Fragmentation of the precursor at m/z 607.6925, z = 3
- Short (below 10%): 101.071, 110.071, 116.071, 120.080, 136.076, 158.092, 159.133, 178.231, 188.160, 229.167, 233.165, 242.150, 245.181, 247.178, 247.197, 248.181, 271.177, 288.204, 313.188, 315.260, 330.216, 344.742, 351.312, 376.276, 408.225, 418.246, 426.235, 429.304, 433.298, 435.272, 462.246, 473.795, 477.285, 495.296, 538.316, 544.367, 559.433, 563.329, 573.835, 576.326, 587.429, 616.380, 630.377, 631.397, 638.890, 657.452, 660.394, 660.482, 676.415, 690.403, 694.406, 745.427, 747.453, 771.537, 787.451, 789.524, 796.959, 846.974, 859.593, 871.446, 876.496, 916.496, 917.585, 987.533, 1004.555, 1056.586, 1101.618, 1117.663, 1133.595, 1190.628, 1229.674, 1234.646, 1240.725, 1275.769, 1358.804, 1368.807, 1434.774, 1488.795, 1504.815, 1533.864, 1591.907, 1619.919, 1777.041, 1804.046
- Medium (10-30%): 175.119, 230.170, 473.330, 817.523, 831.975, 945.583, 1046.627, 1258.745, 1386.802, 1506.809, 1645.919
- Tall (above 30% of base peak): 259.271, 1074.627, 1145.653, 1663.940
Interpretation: (+229.16)-K(+229.16)TEQEALQFIR, confident
PTMs: a TMT 6/10/11-plex tag on the N-terminus and a TMT 6/10/11-plex tag on K1 | Chemical formula: C76[13C]8H139N19[15N]2O23 | Calculated monoisotopic mass: 1820.0562 Da | Intensity explained: 43% | Bonds covered: 10 of 10 | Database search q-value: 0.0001 | Protein match: Putative cysteine desulfurase NifS (nifS, P38033) | Location: 341-351 | Organism: Bacillus subtilis | Precursor neutral mass: 1820.056 Da
Fragment matches: 101.071 [Q immonium], 120.080 [F immonium], 158.092 [y1-NH3], 175.119 [y1], 230.170 [cleaved tag], 271.177 [y2-NH3], 288.204 [y2], 313.188 [int(ALQ)], 344.742 [b2++], 418.246 [y3-NH3], 435.272 [y3], 559.433 [a1], 563.329 [y4], 587.429 [b1], 660.482 [a2], 676.415 [y5], 747.453 [y6], 789.524 [a3], 817.523 [b3], 876.496 [y7], 917.585 [a4], 945.583 [b4], 987.533 [y8-NH3], 1004.555 [y8], 1046.627 [a5], 1074.627 [b5], 1117.663 [a6], 1133.595 [y9], 1145.653 [b6], 1234.646 [y10], 1240.725 [b7-H2O], 1258.745 [b7], 1358.804 [a8], 1386.802 [b8], 1533.864 [b9]

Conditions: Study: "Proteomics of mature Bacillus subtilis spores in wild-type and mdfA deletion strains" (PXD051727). The sample material stems from Bacillus subtilis PY79. Recorded for this sample: strain: PY79; material: mature spores; extract: high pH reversed-phase peptide fraction; fraction: 5. Protease: trypsin. Note that the instrument was Orbitrap Fusion.